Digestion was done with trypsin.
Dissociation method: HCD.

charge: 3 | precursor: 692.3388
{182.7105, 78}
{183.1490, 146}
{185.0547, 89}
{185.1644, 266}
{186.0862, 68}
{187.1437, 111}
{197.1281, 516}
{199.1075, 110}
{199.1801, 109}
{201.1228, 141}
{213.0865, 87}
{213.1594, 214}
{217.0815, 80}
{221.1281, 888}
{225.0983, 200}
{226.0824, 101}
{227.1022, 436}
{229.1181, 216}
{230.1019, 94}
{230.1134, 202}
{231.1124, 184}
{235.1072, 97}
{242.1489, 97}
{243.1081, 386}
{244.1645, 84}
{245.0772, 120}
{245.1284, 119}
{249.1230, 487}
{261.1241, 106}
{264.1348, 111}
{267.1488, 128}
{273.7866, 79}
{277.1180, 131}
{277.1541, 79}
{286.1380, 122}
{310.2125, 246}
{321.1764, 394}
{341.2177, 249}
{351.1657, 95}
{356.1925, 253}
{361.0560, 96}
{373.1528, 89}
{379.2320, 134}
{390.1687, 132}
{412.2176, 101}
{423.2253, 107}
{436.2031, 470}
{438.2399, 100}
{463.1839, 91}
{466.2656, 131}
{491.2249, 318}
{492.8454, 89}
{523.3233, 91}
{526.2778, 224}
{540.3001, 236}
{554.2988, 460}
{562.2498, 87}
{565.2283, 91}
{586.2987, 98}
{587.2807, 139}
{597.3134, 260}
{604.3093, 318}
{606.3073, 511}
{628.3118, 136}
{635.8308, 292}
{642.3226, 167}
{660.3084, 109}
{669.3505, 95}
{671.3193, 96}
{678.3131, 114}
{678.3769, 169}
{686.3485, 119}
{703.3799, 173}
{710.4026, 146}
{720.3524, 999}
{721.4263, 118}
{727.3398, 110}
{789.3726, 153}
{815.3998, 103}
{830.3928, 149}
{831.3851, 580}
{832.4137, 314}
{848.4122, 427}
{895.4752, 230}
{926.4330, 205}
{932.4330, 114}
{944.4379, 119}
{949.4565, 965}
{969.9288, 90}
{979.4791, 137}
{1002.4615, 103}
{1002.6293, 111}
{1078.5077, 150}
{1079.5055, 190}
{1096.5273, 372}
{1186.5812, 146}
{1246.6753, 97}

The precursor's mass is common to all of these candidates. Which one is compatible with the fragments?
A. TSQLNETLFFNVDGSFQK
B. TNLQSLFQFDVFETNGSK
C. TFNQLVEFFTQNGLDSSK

The peptide is TFNQLVEFFTQNGLDSSK (C). Matched fragment ions of the b and y series: 0 for A, 0 for B and 13 for C.

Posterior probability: 0.99
Annotation: 321.1764 = y3 +SSK | 436.2031 = y4 +D | 606.3073 = y6 +GL | 720.3524 = y7 +N | 848.4122 = y8 +Q | 949.4565 = y9 +T | 1096.5273 = y10 +F | 249.1230 = b2 +TF | 491.2249 = b4 +NQ | 604.3093 = b5 +L | 703.3799 = b6 +V | 832.4137 = b7 +E | 979.4791 = b8 +F | 830.3928 = y8-H2O | 831.3851 = y8-NH3 | 932.4330 = y9-NH3 | 1078.5077 = y10-H2O | 1079.5055 = y10-NH3 | 678.3131 = y12-NH3 2+ | 231.1124 = b2-H2O | 586.2987 = b5-H2O | 587.2807 = b5-NH3 | 815.3998 = b7-NH3 | 221.1281 = a2 | 185.1644 = LV-CO internal | 201.1228 = VE-CO internal | 213.1594 = LV internal | 229.1181 = VE internal | 230.1134 = TQ internal | 242.1489 = QL internal | 243.1081 = NQ internal | 277.1180 = EF internal | 286.1380 = GLD internal | 341.2177 = QLV internal | 356.1925 = NQL internal